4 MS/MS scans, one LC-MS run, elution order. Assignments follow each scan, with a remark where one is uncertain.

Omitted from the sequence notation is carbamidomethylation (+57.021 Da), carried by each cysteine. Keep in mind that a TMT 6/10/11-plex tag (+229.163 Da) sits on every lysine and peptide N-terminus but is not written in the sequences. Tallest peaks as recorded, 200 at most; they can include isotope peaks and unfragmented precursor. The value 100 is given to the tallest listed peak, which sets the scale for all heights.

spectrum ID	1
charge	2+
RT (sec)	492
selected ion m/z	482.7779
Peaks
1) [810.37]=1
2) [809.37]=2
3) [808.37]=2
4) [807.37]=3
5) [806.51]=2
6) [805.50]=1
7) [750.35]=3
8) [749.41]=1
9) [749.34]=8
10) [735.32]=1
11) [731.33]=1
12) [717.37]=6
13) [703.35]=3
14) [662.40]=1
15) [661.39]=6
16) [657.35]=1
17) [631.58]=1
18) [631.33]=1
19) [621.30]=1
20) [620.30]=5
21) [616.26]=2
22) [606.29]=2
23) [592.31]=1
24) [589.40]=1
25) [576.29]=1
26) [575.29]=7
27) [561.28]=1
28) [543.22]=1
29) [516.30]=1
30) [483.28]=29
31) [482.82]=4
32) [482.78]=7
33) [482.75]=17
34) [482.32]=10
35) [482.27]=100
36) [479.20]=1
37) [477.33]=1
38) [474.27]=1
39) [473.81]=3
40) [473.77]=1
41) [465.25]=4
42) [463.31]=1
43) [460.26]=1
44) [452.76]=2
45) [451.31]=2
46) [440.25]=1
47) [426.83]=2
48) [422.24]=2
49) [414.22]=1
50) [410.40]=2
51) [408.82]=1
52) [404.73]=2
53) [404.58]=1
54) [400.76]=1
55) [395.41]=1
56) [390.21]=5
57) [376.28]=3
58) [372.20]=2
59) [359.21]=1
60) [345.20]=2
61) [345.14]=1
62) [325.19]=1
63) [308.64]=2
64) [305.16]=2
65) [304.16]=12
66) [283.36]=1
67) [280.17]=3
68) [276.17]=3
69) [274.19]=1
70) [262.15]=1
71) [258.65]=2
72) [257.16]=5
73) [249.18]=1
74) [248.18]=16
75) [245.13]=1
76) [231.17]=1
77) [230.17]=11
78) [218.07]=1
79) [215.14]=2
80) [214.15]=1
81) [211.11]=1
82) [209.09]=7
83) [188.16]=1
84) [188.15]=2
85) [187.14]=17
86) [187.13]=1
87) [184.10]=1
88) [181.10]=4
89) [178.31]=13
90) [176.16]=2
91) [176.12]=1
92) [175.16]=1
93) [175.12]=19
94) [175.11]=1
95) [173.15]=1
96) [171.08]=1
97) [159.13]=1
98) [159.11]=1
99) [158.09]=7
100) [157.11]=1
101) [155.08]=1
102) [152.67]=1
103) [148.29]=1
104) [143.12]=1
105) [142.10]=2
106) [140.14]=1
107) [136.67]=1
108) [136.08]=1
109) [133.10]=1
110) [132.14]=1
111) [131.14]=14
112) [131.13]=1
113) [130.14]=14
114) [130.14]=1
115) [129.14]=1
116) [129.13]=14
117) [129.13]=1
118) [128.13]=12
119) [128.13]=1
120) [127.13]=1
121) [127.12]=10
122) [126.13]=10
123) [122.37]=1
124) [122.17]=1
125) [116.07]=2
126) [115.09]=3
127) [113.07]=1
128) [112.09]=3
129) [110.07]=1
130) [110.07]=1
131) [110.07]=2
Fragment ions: none made
Proposed peptides: not identified

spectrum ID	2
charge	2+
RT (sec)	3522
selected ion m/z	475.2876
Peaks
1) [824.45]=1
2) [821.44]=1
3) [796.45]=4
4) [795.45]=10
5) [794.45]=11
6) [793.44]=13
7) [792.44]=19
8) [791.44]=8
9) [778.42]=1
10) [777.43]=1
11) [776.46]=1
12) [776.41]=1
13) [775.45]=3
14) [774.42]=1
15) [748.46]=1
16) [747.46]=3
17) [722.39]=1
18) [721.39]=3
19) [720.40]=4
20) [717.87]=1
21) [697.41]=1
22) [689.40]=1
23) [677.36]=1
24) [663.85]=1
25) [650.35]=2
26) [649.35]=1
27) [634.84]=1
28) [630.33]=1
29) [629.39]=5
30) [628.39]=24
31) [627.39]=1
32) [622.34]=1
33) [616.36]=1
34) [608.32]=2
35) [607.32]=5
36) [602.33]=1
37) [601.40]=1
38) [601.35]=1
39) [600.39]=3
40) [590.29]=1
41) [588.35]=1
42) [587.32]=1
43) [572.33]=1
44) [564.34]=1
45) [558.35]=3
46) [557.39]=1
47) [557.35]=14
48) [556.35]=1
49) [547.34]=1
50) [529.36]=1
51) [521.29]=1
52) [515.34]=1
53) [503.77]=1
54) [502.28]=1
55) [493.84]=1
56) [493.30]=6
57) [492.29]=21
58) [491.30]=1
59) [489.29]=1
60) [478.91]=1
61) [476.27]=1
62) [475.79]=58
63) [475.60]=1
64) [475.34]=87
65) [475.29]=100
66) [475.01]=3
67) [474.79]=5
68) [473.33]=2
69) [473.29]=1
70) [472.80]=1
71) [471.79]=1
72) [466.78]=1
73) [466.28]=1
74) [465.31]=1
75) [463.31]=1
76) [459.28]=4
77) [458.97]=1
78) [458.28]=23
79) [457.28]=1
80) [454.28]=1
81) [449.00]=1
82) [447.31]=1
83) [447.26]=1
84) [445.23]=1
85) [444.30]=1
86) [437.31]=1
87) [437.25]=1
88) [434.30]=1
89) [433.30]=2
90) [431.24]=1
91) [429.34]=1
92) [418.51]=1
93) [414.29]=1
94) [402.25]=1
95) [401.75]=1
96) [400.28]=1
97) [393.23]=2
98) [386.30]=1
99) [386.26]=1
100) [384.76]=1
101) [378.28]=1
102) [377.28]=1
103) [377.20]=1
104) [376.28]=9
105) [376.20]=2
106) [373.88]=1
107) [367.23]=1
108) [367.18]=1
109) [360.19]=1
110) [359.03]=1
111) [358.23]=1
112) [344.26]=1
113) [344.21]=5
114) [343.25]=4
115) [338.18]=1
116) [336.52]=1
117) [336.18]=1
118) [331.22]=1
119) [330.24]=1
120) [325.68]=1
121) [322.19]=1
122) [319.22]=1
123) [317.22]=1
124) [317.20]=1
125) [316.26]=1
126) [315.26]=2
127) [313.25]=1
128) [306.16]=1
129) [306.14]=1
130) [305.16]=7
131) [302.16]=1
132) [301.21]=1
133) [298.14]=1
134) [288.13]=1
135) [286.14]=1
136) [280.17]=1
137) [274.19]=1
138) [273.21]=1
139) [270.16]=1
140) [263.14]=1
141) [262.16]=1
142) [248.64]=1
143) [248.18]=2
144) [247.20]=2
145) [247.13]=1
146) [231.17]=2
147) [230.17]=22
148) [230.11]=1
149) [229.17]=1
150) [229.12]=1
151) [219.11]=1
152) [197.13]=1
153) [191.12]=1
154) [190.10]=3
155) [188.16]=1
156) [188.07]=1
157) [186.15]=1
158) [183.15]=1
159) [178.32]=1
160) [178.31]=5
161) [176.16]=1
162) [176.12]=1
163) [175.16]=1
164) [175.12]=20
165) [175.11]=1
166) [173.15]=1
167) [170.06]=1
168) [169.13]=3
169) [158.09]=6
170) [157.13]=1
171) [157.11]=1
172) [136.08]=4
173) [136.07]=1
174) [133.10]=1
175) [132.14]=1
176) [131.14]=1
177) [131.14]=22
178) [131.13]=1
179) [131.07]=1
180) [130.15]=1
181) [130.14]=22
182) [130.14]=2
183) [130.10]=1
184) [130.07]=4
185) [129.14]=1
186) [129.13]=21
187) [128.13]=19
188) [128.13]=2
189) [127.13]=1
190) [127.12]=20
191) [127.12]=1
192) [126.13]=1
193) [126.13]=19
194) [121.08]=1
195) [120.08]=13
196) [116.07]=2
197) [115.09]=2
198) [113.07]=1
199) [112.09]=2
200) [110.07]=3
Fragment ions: none made
Proposed peptides: unassigned

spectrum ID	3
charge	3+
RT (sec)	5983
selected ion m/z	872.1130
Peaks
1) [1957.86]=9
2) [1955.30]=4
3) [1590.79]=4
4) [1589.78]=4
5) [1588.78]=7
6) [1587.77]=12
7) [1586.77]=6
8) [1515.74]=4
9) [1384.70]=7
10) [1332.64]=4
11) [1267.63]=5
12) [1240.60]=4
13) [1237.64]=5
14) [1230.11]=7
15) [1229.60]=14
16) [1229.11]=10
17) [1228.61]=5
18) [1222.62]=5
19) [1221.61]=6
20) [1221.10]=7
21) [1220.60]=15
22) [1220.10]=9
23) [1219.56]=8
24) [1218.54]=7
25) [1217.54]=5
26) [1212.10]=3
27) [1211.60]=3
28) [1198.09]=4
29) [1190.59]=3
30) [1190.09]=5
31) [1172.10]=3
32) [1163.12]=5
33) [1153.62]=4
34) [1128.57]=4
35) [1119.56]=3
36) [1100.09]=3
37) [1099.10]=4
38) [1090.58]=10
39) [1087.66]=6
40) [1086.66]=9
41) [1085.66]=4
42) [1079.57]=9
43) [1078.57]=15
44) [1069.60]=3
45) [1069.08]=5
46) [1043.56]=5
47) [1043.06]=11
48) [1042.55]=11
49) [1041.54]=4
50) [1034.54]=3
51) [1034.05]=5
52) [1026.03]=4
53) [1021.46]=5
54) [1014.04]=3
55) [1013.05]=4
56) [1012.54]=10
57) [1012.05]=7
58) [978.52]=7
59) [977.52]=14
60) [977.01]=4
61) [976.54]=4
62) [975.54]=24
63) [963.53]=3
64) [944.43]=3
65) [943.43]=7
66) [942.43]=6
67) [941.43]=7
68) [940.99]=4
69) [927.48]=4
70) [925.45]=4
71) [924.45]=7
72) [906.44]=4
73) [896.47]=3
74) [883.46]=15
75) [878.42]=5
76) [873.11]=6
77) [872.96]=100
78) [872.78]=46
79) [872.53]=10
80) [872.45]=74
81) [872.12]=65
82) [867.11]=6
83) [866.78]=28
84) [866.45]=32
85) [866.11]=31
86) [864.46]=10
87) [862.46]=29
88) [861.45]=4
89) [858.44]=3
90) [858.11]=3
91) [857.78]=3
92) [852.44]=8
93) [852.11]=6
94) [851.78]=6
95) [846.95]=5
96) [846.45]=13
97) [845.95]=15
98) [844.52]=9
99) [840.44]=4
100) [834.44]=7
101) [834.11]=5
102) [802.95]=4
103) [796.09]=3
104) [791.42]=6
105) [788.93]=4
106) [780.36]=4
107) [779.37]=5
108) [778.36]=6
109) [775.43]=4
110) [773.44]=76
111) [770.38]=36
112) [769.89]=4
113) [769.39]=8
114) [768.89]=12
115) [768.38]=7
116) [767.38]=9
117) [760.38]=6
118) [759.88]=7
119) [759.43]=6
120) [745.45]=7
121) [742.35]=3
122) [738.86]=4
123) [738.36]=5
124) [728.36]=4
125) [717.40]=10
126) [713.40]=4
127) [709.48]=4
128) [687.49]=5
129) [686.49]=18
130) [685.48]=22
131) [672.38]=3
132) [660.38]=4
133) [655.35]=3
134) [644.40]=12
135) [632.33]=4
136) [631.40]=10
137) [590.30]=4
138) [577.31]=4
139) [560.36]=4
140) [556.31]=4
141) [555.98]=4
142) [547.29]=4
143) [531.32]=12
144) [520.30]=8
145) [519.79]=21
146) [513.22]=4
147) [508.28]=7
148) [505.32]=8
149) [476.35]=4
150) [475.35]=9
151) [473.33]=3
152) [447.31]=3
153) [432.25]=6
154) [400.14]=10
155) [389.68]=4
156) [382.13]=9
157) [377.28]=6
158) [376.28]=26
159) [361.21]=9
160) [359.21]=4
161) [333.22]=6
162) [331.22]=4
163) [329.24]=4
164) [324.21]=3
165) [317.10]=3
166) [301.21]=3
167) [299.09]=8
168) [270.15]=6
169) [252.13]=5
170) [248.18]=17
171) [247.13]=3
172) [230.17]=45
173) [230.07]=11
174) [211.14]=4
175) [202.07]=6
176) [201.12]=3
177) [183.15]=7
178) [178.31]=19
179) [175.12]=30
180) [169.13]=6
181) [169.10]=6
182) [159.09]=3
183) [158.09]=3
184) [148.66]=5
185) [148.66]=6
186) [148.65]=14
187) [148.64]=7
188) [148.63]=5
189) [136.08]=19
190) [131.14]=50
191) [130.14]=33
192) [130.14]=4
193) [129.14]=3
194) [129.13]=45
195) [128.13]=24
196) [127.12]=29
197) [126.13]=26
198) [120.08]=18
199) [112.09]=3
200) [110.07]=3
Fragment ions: none made
Proposed peptides: none found
A peptide near this m/z would explain some peaks: MFFDLPMEEK (2+, m/z 872.96): y1 = 376.28, y2 = 505.32, b2 = 508.28, b3 = 655.35, b4 = 770.38, y5 = 862.46, b5 = 883.46, y6 = 975.54, y8 = 1237.64, b8 = 1240.60, y9 = 1384.70

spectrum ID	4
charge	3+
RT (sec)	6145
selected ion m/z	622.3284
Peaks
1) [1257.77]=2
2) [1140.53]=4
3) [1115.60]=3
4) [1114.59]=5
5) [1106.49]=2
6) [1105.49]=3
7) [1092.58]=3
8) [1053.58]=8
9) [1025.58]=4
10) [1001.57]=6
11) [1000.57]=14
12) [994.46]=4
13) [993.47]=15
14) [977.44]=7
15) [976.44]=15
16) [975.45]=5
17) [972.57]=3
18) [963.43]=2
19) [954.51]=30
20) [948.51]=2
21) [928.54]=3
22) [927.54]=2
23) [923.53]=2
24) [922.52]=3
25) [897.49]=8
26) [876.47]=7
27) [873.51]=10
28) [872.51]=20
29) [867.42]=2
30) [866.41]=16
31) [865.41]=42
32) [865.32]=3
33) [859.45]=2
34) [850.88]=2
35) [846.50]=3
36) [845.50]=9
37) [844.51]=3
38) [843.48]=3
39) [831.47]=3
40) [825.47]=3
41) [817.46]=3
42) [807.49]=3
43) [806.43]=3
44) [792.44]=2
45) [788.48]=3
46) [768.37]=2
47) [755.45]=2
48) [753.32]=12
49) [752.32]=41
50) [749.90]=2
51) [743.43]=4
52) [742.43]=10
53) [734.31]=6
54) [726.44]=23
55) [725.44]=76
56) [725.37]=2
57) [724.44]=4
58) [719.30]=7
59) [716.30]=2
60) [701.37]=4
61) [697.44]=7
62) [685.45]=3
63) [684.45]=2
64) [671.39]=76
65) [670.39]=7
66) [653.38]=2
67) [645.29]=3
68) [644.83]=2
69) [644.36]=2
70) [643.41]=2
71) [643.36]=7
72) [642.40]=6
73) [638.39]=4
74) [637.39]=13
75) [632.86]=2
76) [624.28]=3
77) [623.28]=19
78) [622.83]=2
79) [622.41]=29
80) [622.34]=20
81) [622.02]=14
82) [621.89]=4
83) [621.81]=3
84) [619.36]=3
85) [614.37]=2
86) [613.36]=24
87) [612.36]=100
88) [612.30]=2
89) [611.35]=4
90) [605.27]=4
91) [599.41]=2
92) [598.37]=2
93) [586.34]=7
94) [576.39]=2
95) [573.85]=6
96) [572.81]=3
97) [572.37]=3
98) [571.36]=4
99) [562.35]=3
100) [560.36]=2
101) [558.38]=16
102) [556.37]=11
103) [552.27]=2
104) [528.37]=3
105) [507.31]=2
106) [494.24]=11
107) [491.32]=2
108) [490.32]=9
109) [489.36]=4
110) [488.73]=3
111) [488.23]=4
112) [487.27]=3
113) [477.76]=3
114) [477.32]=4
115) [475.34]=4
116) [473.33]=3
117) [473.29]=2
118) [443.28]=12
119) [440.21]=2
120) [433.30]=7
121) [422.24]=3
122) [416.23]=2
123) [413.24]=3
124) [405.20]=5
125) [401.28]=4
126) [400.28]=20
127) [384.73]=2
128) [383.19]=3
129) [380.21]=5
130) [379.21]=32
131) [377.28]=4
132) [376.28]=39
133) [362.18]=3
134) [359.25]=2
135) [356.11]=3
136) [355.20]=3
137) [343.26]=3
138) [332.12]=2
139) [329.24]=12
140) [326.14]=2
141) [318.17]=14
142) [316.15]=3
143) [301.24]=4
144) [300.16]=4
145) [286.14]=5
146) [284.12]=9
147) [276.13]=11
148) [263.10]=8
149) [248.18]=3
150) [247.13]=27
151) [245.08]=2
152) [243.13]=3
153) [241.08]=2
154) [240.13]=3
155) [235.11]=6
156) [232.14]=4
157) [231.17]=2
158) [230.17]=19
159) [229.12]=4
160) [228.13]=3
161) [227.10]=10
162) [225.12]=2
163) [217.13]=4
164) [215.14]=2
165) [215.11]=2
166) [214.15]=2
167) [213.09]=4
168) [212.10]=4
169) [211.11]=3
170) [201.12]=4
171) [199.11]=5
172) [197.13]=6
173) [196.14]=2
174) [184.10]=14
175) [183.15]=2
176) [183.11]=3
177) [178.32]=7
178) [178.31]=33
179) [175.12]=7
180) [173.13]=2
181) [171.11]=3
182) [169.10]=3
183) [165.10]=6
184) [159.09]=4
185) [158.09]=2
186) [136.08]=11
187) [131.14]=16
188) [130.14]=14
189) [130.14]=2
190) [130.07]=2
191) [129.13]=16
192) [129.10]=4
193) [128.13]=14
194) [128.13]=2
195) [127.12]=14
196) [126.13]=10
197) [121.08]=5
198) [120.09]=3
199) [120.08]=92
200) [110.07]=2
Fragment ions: none made
Proposed peptides: no peptide assigned

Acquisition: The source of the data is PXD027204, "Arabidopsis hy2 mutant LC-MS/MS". This sample is of Arabidopsis thaliana origin. The proteins were cleaved with trypsin. The spectra come from Orbitrap Fusion Lumos, and fragmentation was by HCD.